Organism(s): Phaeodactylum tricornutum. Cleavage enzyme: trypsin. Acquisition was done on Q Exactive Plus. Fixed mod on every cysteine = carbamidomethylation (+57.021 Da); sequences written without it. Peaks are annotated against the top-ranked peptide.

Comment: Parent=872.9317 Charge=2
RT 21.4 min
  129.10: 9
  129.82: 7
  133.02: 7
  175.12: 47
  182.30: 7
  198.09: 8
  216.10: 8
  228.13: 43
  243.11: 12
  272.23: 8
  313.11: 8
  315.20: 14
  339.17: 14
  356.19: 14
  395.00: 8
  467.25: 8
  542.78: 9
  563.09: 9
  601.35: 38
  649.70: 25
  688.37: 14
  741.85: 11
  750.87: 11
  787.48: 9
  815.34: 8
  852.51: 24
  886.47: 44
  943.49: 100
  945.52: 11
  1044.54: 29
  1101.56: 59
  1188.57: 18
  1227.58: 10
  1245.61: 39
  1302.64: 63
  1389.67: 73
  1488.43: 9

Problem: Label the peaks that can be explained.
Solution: 175.12 y1; 228.13 b2; 243.11 internal NQ; 339.17 b3-NH3; 356.19 b3; 688.37 y7; 886.47 y9; 943.49 y10; 1044.54 y11; 1101.56 y12; 1245.61 y14; 1302.64 y15; 1389.67 y16

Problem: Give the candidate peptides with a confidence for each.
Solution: LNQSGGSGTGPTSGANALR
Certainty: confident, 99%